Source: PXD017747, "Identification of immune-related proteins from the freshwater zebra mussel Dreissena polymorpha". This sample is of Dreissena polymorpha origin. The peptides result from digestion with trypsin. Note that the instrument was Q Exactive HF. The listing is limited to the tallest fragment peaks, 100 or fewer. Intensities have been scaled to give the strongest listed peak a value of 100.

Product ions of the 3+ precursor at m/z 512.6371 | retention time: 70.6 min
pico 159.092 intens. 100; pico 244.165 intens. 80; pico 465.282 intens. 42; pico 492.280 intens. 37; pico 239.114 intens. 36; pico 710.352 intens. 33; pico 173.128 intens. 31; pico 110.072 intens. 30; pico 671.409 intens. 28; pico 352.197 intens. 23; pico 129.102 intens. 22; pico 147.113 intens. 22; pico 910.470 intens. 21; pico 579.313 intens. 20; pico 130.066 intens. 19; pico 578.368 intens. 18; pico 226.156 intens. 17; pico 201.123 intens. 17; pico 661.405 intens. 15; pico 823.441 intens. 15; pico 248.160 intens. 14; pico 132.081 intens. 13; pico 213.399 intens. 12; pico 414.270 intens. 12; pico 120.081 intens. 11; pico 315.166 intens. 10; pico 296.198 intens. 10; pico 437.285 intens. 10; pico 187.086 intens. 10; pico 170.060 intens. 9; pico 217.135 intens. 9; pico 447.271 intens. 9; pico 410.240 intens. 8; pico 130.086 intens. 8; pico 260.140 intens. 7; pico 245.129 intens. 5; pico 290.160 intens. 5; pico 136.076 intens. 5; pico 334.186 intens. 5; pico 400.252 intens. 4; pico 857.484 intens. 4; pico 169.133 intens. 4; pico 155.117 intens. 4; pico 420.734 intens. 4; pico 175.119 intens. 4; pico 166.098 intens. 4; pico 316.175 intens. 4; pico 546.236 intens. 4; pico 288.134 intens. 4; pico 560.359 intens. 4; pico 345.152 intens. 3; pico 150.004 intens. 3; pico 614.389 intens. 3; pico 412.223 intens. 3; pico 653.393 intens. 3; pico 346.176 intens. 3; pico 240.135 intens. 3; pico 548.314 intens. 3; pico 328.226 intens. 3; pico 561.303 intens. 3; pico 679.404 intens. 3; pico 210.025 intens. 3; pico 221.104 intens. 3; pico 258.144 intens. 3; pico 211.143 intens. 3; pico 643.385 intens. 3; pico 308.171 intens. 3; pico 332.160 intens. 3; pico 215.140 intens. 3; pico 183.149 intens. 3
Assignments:
147.113 → y1
244.165 → y2
414.270 → y4
614.389 → y6
671.409 → y7
857.484 → y8
239.114 → b2
352.197 → b3
465.282 → b4
578.368 → b5
129.102 → y1-H2O
130.086 → y1-NH3
226.156 → y2-H2O
653.393 → y7-H2O
420.734 → y8-NH3^2+
221.104 → b2-H2O
334.186 → b3-H2O
447.271 → b4-H2O
560.359 → b5-H2O
661.405 → b6-H2O
437.285 → a4
183.149 → int IP-CO
211.143 → int IP
215.140 → int TI
240.135 → int GTV-H2O
258.144 → int GTV
260.140 → int TW-CO
288.134 → int TW
315.166 → int GTVG
110.072 → imm(H)
159.092 → imm(W)
Likeliest peptide: HTIIITWGTVGIPK (0.99)
PTMs: none; Formula: C73H118N18O18; Matched intensity: 59%; Bond coverage: 10 of 13; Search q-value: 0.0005; Protein match: Uncharacterized protein (DPMN_118122, A0A9D4JN80); Location: 518-531; Organism: Dreissena polymorpha; Neutral mass: 1534.889 Da
Likely also present: LSIMSPFTK/2 at m/z 512.28, with b2 201.123, y2 248.160, y4 492.280, y5 579.313, y6 710.352, y7 823.441, y8 910.470